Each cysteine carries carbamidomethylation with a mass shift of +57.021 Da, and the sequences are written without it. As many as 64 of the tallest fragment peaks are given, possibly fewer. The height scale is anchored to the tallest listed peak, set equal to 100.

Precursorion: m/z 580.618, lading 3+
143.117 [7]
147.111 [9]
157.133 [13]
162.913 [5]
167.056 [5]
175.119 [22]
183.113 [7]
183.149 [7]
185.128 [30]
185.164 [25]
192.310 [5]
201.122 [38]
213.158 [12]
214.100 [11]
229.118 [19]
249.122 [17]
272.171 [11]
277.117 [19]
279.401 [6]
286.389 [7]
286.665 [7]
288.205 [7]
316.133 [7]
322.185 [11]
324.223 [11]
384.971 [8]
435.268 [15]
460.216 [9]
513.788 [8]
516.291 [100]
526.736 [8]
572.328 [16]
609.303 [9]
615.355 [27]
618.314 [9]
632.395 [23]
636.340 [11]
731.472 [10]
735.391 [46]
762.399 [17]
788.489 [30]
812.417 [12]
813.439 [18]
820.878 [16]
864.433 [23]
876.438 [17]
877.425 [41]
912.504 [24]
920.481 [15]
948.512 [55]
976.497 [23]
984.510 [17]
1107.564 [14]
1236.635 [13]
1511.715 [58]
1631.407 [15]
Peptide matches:
1. VEFEENKEYHLFR (near certain, 99%)
Chemical formula: C80H114N20O24
Calculated monoisotopic mass: 1738.8315 Da
Explained intensity: 28%
Bond coverage: 9 of 12
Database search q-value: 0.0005
Protein: 10 kDa heat shock protein, mitochondrial (g.20574, A0A1B6FW09)
Location: 82-94
Observed mass: 1738.832 Da
What each peak is:
* 175.12 = y1
* 201.12 = a2
* 229.12 = b2
* 286.67 = y4 2+
* 322.19 = y2
* 435.27 = y3
* 572.33 = y4
* 609.30 = y9-H2O 2+
* 618.31 = y9 2+
* 735.39 = y5
* 820.88 = y12 2+
* 864.43 = y6
* 1511.72 = y11

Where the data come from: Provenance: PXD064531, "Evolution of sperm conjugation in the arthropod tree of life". Sample conditions: organism: Lepyronia quadrangularis; material: spermatostyles (pooled from several males); extract: SDS-PAGE gel slice, in-gel tryptic digest; fraction: gel slice 4. The peptides result from digestion with trypsin. Mass spectrometer: Orbitrap Fusion Lumos.